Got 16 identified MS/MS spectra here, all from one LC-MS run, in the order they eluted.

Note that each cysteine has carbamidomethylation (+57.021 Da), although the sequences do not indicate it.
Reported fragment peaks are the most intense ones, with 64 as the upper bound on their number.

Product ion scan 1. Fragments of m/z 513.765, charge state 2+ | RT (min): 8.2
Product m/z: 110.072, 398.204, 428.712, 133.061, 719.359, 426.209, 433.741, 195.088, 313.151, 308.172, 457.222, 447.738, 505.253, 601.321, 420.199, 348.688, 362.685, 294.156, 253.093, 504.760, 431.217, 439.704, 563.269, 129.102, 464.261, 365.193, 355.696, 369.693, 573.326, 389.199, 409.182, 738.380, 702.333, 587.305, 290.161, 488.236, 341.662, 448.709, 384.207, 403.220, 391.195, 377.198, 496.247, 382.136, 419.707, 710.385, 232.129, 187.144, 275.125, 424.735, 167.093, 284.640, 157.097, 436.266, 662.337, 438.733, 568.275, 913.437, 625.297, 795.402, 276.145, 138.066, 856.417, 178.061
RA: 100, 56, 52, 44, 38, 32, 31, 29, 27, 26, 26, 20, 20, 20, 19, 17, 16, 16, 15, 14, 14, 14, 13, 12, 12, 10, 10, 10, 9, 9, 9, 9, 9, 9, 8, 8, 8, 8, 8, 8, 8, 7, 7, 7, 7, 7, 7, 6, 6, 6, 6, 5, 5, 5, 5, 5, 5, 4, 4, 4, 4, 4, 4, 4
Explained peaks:
ion	m/z
y1	133.06
y2	232.13
y4	426.21
y5	563.27
y6	662.34
y7	719.36
y8	856.42
y8++	428.71
y9	913.44
y9++	457.22
b3	308.17
b4	365.19
b5	464.26
b6	601.32
b7	738.38
b7++	369.69
b8	795.40
b8++	398.20
b9++	447.74
y4-NH3	409.18
y7-NH3	702.33
y8-NH3++	420.20
y9-NH3++	448.71
b3-H2O	290.16
b8-H2O++	389.20
b9-H2O++	438.73
a5	436.27
a6	573.33
a7	710.39
p-H2O++	504.76
p-NH3++	505.25
internal GV-CO	129.10
internal GV	157.10
internal GH-CO	167.09
internal GH	195.09
internal HH	275.13
internal HGV	294.16
internal HGVH	431.22
immonium H	110.07
Possible peptides:
  LGHGVHHGVN: 99%

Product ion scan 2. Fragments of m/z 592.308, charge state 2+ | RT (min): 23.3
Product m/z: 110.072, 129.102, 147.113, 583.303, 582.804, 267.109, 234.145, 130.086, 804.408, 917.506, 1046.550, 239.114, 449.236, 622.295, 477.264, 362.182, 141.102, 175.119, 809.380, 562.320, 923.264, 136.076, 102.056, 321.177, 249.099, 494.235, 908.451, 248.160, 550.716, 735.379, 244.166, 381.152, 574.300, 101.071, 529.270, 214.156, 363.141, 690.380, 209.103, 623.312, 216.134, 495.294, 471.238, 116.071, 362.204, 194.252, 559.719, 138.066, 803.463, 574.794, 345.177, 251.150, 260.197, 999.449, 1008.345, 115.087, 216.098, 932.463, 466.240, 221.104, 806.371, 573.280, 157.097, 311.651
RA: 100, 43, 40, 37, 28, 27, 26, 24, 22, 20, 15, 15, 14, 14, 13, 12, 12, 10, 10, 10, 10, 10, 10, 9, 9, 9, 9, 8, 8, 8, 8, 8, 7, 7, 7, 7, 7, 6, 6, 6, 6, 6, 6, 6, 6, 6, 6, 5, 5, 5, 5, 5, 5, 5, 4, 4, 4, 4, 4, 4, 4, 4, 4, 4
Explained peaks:
ion	m/z
y1	147.11
y2	234.15
y3	362.20
y4	449.24
y5	562.32
y6	690.38
y7	803.46
y8	917.51
y9	1046.55
b2	267.11
b3	381.15
b4	494.24
b5	622.30
b5++	311.65
b6	735.38
y1-H2O	129.10
y1-NH3	130.09
y2-H2O	216.13
y3-NH3	345.18
b2-H2O	249.10
b3-H2O	363.14
b7-H2O	804.41
b8-H2O	932.46
a2	239.11
a4	466.24
p-H2O++	583.30
internal SQ	216.10
immonium Q	101.07
immonium E	102.06
immonium H	110.07
Possible peptides:
  HENIQLSQSK: 99%

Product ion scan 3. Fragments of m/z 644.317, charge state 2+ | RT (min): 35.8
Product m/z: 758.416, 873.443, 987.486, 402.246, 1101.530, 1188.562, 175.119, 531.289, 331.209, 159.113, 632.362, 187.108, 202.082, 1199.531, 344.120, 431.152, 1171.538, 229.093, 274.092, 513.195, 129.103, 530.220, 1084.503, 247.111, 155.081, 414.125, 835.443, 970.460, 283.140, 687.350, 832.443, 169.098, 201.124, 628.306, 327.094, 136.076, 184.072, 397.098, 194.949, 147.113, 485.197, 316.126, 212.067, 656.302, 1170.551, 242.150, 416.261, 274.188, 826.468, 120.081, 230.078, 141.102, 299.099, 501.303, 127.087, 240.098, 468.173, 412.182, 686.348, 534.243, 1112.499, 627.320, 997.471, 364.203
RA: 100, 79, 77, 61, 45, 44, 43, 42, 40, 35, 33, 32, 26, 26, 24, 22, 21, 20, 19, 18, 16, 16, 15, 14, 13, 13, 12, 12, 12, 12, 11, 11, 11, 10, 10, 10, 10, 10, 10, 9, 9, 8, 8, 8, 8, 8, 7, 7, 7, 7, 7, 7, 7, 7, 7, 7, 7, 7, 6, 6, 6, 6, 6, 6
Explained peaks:
ion	m/z
y1	175.12
y2	274.19
y3	331.21
y4	402.25
y5	531.29
y7	758.42
y8	873.44
y9	987.49
y10	1101.53
y11	1188.56
b2	187.11
b5	530.22
y6-H2O	627.32
y6-NH3	628.31
y9-NH3	970.46
y10-NH3	1084.50
y11-H2O	1170.55
y11-NH3	1171.54
b2-H2O	169.10
b3-H2O	283.14
b5-NH3	513.20
a2	159.11
internal SN-H2O	184.07
internal SN	202.08
internal NN	229.09
internal ND	230.08
internal SNN	316.13
internal NND	344.12
internal SNND	431.15
Possible peptides:
  VSNNDINEAGVR: 99%

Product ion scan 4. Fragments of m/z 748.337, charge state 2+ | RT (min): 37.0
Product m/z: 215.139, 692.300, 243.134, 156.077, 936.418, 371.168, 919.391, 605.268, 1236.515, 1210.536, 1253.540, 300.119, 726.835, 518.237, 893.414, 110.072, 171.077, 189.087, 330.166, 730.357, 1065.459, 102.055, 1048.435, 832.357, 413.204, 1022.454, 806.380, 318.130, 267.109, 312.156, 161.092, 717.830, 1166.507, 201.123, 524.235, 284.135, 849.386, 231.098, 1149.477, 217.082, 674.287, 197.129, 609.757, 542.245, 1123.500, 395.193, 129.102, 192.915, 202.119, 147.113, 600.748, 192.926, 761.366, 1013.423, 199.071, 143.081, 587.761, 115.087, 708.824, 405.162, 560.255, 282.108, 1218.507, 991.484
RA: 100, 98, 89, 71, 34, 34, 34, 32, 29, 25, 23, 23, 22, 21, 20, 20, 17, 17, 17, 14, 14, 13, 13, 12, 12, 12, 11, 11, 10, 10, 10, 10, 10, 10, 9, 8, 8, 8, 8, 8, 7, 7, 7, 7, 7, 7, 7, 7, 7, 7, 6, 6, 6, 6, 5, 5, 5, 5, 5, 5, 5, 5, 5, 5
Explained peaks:
ion	m/z
y1	156.08
y2	284.14
y3	371.17
y4	518.24
y5	605.27
y6	692.30
y7	849.39
y8	936.42
y9	1065.46
y10	1166.51
y11	1253.54
b2	243.13
b3	330.17
b5	560.26
y2-NH3	267.11
y6-H2O	674.29
y7-NH3	832.36
y8-NH3	919.39
y9-NH3	1048.44
y10-NH3	1149.48
y11-NH3	1236.52
b3-H2O	312.16
b4-H2O	413.20
b5-H2O	542.25
a2	215.14
internal ST-CO	161.09
internal ST-H2O	171.08
internal ST	189.09
internal ES-H2O	199.07
internal ES	217.08
internal TE	231.10
internal EST-H2O	300.12
internal EST	318.13
internal STES	405.16
immonium E	102.06
immonium H	110.07
Possible peptides:
  LESTESR[Deamidated]SSFSQH: 99%

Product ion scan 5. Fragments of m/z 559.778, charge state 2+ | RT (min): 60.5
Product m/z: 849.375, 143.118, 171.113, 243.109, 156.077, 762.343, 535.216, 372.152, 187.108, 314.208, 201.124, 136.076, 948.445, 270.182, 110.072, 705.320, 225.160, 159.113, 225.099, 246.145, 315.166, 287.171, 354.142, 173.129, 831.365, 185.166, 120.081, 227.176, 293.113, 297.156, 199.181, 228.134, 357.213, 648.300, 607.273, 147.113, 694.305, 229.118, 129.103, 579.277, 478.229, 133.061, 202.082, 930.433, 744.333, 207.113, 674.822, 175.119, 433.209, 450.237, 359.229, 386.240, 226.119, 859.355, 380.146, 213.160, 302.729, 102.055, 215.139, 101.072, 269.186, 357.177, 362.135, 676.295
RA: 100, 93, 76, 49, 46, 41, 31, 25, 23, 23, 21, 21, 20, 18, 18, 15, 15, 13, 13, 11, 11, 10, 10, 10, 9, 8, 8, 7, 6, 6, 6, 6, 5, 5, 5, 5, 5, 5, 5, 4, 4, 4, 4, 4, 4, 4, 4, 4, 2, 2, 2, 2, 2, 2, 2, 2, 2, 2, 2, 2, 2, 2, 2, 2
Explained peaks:
ion	m/z
y1	156.08
y2	243.11
y3	372.15
y4	535.22
y5	648.30
y6	705.32
y7	762.34
y8	849.38
y9	948.45
b2	171.11
b3	270.18
b4	357.21
y2-H2O	225.10
y3-H2O	354.14
y7-H2O	744.33
y8-H2O	831.37
y9-H2O	930.43
a2	143.12
internal VS-CO	159.11
internal LV-CO	185.17
internal VS	187.11
internal SGG	202.08
internal LV	213.16
internal GGL	228.13
internal YE	293.11
internal SGGL	315.17
internal YES-H2O	362.14
internal YES	380.15
immonium E	102.06
immonium H	110.07
immonium Y	136.08
Possible peptides:
  GLVSGGLYESH: 99%

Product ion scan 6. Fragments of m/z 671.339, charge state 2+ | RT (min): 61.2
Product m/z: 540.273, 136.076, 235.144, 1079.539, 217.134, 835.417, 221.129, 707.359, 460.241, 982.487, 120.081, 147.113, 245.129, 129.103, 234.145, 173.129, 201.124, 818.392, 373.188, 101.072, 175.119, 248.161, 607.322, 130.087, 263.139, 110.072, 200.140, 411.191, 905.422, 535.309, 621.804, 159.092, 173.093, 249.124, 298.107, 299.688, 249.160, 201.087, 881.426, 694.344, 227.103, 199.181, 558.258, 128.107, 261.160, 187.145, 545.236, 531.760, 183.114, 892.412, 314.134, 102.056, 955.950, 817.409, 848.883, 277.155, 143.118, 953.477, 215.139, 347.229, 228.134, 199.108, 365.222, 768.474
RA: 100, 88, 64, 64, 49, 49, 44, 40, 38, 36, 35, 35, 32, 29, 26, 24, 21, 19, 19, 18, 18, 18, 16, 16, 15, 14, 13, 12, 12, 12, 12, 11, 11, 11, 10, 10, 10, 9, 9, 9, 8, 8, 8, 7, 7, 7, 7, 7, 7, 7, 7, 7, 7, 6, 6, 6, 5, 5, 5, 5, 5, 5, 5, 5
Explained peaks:
ion	m/z
y1	147.11
y2	248.16
y3	347.23
y5	535.31
y7	707.36
y8	835.42
y9	982.49
y10	1079.54
y10++	540.27
y11++	621.80
b2	263.14
y1-H2O	129.10
y1-NH3	130.09
y8-H2O	817.41
y8-NH3	818.39
y10-NH3++	531.76
b2-H2O	245.13
a2	235.14
internal TV-CO	173.13
internal TV-H2O	183.11
internal TV	201.12
internal PFQ	373.19
internal PFQGD	545.24
immonium Q	101.07
immonium F	120.08
immonium Y	136.08
Possible peptides:
  VYPFQGDSTVTK: 99%

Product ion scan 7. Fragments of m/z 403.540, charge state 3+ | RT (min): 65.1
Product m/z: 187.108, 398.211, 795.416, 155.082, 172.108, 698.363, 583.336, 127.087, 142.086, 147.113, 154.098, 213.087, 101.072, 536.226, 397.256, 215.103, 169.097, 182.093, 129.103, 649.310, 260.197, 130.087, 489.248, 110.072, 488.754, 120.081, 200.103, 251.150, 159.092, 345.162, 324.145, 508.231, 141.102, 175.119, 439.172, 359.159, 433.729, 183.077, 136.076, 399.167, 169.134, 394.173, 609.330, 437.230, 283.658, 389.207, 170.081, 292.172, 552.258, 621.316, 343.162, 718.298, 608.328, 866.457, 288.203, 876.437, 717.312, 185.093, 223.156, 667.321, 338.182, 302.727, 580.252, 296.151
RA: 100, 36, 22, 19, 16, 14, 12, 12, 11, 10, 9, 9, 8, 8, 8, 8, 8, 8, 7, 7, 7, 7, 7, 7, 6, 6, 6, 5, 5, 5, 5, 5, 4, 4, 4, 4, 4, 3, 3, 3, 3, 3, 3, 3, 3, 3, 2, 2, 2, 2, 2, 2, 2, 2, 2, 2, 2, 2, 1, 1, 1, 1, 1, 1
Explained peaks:
ion	m/z
y1	147.11
y2	260.20
y3	397.26
y4	583.34
y4++	292.17
y5	698.36
y6	795.42
y6++	398.21
y7	866.46
y7++	433.73
b2	215.10
b3	343.16
y1-H2O	129.10
y1-NH3	130.09
y4-NH3++	283.66
y6-H2O++	389.21
y8-H2O++	488.75
y8-NH3++	489.25
a2	187.11
internal AP-CO	141.10
internal AP	169.10
internal QA-CO	172.11
internal PD-CO	185.09
internal QA	200.10
internal PD	213.09
internal HL-CO	223.16
internal HL	251.15
internal WH-CO	296.15
internal WH	324.15
internal PDW	399.17
internal WHL	437.23
internal DWH	439.17
internal PDWH	536.23
internal DWHL	552.26
internal PDWHL	649.31
immonium Q	101.07
immonium H	110.07
immonium W	159.09
Possible peptides:
  DVQAPDWHLK: 99%

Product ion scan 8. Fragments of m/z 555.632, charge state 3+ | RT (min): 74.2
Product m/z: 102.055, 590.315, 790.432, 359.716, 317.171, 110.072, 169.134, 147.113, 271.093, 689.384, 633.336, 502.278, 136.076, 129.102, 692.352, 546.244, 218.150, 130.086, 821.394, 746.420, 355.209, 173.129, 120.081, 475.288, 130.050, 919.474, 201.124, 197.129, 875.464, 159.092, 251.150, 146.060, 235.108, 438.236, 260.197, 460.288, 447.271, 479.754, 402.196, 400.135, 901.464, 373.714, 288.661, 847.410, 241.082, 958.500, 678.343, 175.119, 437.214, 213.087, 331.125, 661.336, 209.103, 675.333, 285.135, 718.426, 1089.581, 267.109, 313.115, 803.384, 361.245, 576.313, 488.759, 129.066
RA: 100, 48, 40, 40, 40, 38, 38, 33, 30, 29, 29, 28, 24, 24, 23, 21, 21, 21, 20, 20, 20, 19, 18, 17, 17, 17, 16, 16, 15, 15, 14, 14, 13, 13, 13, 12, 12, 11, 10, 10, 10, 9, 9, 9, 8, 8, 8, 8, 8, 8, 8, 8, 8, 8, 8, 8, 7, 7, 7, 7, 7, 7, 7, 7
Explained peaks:
ion	m/z
y1	147.11
y2	260.20
y3	361.25
y4	475.29
y5	590.32
y6	689.38
y7	790.43
y8	919.47
y10	1089.58
y12++	678.34
b2	197.13
b4	447.27
b5	576.31
b5++	288.66
b6	633.34
b6++	317.17
b7	746.42
b7++	373.71
b8	875.46
b8++	438.24
b9++	488.76
y1-H2O	129.10
y1-NH3	130.09
y8-H2O	901.46
b9-H2O	958.50
b9-H2O++	479.75
a2	169.13
a7	718.43
internal TV-CO	173.13
internal TV	201.12
internal LH	251.15
internal HE	267.11
internal DNT-H2O	313.12
internal DNT	331.13
internal LHEG	437.21
immonium E	102.06
immonium H	110.07
Possible peptides:
  PVLHEGLETVDNTLK: 99%

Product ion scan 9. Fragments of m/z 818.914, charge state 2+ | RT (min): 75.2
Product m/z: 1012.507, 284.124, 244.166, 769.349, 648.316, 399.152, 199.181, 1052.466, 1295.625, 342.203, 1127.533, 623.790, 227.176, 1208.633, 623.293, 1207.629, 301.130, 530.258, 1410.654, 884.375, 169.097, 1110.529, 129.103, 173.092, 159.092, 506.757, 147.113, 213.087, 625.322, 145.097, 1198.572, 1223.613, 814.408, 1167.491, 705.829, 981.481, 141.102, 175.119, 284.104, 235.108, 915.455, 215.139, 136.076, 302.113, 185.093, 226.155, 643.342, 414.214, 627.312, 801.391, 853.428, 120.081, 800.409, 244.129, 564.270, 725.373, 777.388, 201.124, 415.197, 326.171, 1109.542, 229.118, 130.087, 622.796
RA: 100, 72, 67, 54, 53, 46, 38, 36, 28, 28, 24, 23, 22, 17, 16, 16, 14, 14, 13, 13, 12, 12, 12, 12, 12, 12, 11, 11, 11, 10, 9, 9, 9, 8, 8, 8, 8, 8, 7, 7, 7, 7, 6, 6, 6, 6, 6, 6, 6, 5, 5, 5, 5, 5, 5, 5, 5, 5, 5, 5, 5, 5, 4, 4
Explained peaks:
ion	m/z
y1	147.11
y2	244.17
y6	530.26
y7	643.34
y9	814.41
y10	915.46
y11	1012.51
y11++	506.76
y12	1127.53
y12++	564.27
y13	1198.57
y14	1295.63
y14++	648.32
y15	1410.65
y15++	705.83
b2	227.18
b3	342.20
b6	625.32
y1-H2O	129.10
y1-NH3	130.09
y2-H2O	226.16
a2	199.18
internal PA-CO	141.10
internal PA	169.10
internal DP-CO	185.09
internal LD-CO	201.12
internal DP	213.09
internal LD	229.12
internal DPA	284.12
internal LDP	326.17
internal DPAD	399.15
Possible peptides:
  ILDPADPTGNLGGGDPK: 99%

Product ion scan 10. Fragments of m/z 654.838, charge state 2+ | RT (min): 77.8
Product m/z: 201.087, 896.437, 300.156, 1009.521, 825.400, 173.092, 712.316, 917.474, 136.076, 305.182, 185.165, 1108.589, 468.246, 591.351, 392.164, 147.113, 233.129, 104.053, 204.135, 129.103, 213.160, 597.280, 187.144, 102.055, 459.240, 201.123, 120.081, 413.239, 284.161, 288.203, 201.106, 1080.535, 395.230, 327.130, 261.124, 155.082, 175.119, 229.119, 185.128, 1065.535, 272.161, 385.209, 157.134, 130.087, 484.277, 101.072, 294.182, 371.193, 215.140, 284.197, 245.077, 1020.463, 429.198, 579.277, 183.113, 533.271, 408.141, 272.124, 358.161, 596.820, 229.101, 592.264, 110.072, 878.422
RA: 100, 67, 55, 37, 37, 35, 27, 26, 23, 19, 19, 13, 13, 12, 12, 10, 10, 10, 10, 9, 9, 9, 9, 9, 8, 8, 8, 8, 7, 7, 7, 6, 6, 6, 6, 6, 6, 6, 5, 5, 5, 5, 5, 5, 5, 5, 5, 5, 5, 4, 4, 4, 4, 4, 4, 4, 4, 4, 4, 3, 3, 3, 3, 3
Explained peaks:
ion	m/z
y1	147.11
y2	204.14
y3	305.18
y4	468.25
y6	712.32
y7	825.40
y8	896.44
y9	1009.52
y10	1108.59
b2	201.09
b3	300.16
b4	413.24
b5	484.28
y1-H2O	129.10
y1-NH3	130.09
y5-H2O	579.28
y8-H2O	878.42
b4-H2O	395.23
a2	173.09
a3	272.16
internal LA-CO	157.13
internal LA	185.13
internal VL-CO	185.17
internal EV-CO	201.12
internal VL	213.16
internal EV	229.12
internal DE	245.08
internal VLA	284.20
internal IDE	358.16
internal DEY	408.14
internal AIDE	429.20
immonium E	102.06
immonium Y	136.08
Possible peptides:
  AEVLAIDEYTGK: 99%

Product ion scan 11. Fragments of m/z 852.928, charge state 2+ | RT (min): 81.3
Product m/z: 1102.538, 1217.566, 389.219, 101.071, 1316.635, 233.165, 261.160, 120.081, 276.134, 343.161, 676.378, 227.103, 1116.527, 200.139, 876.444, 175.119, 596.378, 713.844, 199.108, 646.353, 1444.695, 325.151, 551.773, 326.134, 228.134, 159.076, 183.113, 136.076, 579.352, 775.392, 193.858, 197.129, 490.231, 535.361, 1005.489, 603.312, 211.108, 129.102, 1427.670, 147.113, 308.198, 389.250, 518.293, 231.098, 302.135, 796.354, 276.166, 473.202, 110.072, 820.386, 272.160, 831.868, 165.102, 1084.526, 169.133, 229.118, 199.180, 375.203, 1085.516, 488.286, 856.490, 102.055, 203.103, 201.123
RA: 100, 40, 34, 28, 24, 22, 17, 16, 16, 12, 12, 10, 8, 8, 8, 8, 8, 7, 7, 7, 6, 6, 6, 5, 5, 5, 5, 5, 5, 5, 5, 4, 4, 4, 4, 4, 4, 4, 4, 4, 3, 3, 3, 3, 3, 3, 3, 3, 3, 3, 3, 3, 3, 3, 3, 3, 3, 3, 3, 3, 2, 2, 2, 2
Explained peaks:
ion	m/z
y1	175.12
y2	276.17
y3	389.25
y4	518.29
y5	646.35
y6	775.39
y7	876.44
y8	1005.49
y9	1102.54
y9++	551.77
y10	1217.57
y11	1316.64
y12	1444.70
b2	261.16
b3	389.22
b4	488.29
b5	603.31
y9-H2O	1084.53
y9-NH3	1085.52
y12-NH3	1427.67
y12-H2O++	713.84
a2	233.17
internal PE-CO	199.11
internal QV-CO	200.14
internal ET-CO	203.10
internal PE	227.10
internal QV	228.13
internal ET	231.10
internal FQ	276.13
internal QVD	343.16
internal FQV	375.20
internal FQVD	490.23
immonium Q	101.07
immonium E	102.06
immonium F	120.08
Possible peptides:
  IFQVDPETEQEITR: 99%

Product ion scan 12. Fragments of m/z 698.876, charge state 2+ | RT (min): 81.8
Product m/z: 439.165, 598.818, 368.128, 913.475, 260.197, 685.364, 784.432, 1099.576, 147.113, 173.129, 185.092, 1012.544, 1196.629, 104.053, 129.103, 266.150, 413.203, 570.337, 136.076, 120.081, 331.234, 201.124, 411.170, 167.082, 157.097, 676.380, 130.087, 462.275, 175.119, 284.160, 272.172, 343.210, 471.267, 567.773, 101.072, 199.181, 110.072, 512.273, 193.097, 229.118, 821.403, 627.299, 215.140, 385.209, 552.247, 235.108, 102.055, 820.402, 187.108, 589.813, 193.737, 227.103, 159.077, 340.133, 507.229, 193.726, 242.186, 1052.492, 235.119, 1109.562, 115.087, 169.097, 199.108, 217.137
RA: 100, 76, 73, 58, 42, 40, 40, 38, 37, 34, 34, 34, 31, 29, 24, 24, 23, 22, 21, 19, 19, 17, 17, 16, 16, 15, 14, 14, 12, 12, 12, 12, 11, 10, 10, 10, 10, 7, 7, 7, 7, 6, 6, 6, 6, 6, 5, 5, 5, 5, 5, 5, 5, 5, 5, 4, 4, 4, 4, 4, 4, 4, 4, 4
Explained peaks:
ion	m/z
y1	175.12
y2	272.17
y3	343.21
y4	471.27
y5	570.34
y6	685.36
y7	784.43
y8	913.48
y9	1012.54
y10	1099.58
y11	1196.63
y11++	598.82
b2	201.12
b4	385.21
y11-H2O++	589.81
a2	173.13
internal PSV-H2O	266.15
internal PSV	284.16
internal PSVE	413.20
internal PSVEV	512.27
internal PSVEVD	627.30
immonium Q	101.07
immonium E	102.06
Possible peptides:
  SLPSVEVDVQAPR: 99%

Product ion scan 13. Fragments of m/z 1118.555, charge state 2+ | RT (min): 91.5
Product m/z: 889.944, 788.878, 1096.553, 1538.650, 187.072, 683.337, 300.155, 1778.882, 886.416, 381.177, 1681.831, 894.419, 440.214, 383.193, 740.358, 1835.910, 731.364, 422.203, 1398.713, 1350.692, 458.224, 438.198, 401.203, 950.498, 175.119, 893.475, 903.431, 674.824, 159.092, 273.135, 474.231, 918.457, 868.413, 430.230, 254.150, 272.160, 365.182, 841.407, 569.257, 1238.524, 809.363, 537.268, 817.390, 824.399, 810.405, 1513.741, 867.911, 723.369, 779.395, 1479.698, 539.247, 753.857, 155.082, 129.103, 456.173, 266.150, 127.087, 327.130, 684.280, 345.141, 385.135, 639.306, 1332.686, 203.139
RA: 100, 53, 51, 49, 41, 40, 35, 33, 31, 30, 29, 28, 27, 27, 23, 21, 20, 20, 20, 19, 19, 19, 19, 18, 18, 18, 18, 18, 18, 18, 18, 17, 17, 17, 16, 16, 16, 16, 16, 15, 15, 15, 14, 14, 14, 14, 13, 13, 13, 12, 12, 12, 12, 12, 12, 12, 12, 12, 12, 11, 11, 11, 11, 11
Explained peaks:
ion	m/z
y2	203.14
y9	886.42
y11	1096.55
y14	1398.71
y15	1513.74
y17	1681.83
y18	1778.88
y18++	889.94
y19	1835.91
y19++	918.46
b2	187.07
b3	300.16
b4	401.20
b5	458.22
b8	723.37
b14	1350.69
b17++	810.41
b18++	867.91
b19++	903.43
y9-H2O	868.41
b4-H2O	383.19
b5-H2O	440.21
b6-H2O	537.27
b14-H2O	1332.69
b19-H2O++	894.42
a3	272.16
a5	430.23
internal GP-CO	127.09
internal GP	155.08
internal PPA	266.15
internal PPAD	381.18
internal GPDD	385.14
Possible peptides:
  EGITGPPADSSKPIGPDDAIDAL: 99%

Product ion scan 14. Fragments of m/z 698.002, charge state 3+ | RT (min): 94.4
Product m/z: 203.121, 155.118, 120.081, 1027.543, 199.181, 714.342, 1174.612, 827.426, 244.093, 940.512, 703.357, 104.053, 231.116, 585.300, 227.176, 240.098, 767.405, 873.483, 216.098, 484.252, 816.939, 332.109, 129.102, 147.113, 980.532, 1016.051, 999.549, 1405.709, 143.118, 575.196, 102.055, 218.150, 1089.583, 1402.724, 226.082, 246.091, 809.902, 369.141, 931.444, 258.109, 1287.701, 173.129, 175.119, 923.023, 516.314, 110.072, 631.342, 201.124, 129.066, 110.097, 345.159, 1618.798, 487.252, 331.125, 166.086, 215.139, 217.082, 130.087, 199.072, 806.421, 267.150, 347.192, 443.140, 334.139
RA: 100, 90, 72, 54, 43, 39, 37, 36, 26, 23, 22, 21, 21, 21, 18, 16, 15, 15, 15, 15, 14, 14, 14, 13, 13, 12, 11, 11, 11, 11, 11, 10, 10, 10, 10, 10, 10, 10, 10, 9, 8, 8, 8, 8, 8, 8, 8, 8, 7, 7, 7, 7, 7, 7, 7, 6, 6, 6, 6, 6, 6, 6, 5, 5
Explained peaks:
ion	m/z
y1	147.11
y2	218.15
y3	347.19
y4	484.25
y5	585.30
y6	714.34
y7	827.43
y8	940.51
y9	1027.54
y10	1174.61
y11	1287.70
y12	1402.72
y14	1618.80
y14++	809.90
y16++	931.44
b2	231.12
b3	345.16
y1-H2O	129.10
y1-NH3	130.09
y2-NH3	201.12
a2	203.12
internal ES-H2O	199.07
internal LI-CO	199.18
internal NE-CO	216.10
internal ES	217.08
internal NE-H2O	226.08
internal LI	227.18
internal NE	244.09
internal MN	246.09
internal NES	331.13
internal SED	332.11
immonium E	102.06
immonium M	104.05
immonium H	110.07
immonium F	120.08
Possible peptides:
  VMNESEDLFSLIETHEAK: 99%

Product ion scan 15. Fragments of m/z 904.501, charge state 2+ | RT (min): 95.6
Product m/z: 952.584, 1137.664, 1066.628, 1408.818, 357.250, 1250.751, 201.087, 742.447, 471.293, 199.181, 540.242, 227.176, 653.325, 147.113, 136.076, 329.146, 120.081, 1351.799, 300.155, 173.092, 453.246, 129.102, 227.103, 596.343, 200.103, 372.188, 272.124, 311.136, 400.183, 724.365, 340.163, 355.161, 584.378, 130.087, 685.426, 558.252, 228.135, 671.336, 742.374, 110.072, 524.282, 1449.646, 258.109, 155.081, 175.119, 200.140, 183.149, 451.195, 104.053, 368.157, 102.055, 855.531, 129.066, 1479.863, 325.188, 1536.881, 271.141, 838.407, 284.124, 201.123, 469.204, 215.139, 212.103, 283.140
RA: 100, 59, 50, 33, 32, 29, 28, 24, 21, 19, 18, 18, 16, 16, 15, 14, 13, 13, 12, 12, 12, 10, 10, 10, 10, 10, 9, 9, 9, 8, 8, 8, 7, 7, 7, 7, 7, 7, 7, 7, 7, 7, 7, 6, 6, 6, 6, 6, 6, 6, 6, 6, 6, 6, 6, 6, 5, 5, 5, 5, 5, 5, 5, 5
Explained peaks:
ion	m/z
y1	147.11
y3	357.25
y4	471.29
y5	584.38
y6	685.43
y7	742.45
y8	855.53
y9	952.58
y10	1066.63
y11	1137.66
y12	1250.75
y13	1351.80
y14	1408.82
y15	1479.86
y16	1536.88
b2	201.09
b3	272.12
b4	329.15
b5	400.18
b7	558.25
b8	671.34
b9	742.37
y1-H2O	129.10
y1-NH3	130.09
b4-H2O	311.14
b7-H2O	540.24
b8-H2O	653.33
b9-H2O	724.37
b10-H2O	838.41
a2	173.09
a5	372.19
internal AG	129.07
internal AGA	200.10
internal LN-CO	200.14
internal NP	212.10
internal TL	215.14
internal LN	228.14
internal EAG	258.11
internal ANP	283.14
internal NPL	325.19
internal PLGTLN	596.34
immonium E	102.06
Possible peptides:
  AEAGAGTLANPLGTLNPLK: 99%

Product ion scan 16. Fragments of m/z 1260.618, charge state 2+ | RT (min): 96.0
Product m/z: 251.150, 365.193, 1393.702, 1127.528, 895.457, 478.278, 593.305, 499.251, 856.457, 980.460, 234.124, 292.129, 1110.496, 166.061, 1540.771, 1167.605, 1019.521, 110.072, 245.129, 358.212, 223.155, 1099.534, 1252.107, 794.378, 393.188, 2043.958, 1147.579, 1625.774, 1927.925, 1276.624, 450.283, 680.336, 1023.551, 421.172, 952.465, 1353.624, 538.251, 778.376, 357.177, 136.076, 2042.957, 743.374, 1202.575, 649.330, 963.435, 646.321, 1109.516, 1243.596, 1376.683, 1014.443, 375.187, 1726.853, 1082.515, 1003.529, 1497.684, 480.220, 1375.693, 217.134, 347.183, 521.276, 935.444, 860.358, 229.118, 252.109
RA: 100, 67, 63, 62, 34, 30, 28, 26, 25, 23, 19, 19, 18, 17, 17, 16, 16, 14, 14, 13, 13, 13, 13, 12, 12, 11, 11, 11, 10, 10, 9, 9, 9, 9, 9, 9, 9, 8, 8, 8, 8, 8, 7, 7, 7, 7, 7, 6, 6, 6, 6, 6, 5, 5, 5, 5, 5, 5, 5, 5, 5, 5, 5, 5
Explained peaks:
ion	m/z
y3	375.19
y4	538.25
y7	895.46
y8	1023.55
y10	1167.61
y12	1393.70
y13	1540.77
y14	1726.85
y16	1927.93
y17	2042.96
b2	251.15
b3	365.19
b4	478.28
b5	593.31
b6	680.34
b7	794.38
b8	980.46
b9	1127.53
b11	1353.62
b13	1497.68
b14	1625.77
b16++	935.44
y2-H2O	229.12
y3-H2O	357.18
y12-H2O	1375.69
y12-NH3	1376.68
b3-H2O	347.18
b8-NH3	963.44
b9-H2O	1109.52
b9-NH3	1110.50
a2	223.16
a4	450.28
a8	952.47
a9	1099.53
p-NH3++	1252.11
internal FP-CO	217.13
internal FP	245.13
internal HN	252.11
internal YQ	292.13
internal PFI	358.21
internal YQE	421.17
internal HNLN[Deamidated]	480.22
internal PEGSK	499.25
internal PFIY	521.28
internal PFIYQE	778.38
immonium H	110.07
immonium Y	136.08
y17 13C	2043.96
Possible peptides:
  LHNLN[Deamidated]SNWFPEGSKPFIYQEV: 99%

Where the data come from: Species: Homo sapiens. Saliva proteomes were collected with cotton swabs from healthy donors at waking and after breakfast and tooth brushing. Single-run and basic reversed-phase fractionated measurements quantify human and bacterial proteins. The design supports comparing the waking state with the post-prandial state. Tandem mass spectra were obtained by HCD.